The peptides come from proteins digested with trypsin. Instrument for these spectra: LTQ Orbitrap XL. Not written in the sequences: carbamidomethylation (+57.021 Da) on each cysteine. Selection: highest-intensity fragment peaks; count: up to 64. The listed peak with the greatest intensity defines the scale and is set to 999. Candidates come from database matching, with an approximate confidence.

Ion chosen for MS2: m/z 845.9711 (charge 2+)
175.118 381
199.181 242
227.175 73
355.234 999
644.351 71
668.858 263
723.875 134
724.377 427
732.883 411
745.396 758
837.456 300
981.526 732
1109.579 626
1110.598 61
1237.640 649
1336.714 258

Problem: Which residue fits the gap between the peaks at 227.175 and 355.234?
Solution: The interval measures 128.059 and matches glutamine (Q), residue mass 128.059.

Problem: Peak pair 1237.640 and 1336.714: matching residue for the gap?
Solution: Delta = 99.074; match: valine (V) (residue mass 99.068).

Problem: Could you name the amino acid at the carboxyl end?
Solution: Arginine, symbol R.

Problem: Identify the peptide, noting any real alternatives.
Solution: IIQVQQHVTNNQIR - almost certain, 99%

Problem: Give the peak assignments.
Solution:
  175.118 y1
  199.181 a2
  227.175 b2
  355.234 b3
  644.351 y5
  668.858 y11(2+)
  723.875 y12-H2O(2+)
  724.377 y12-NH3(2+)
  732.883 y12(2+)
  745.396 y6
  837.456 parent-NH3(2+)
  981.526 y8
  1109.579 y9
  1237.640 y10
  1336.714 y11

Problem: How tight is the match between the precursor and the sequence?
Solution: Since the calculated m/z is 845.9710, the error works out to +0.1 ppm.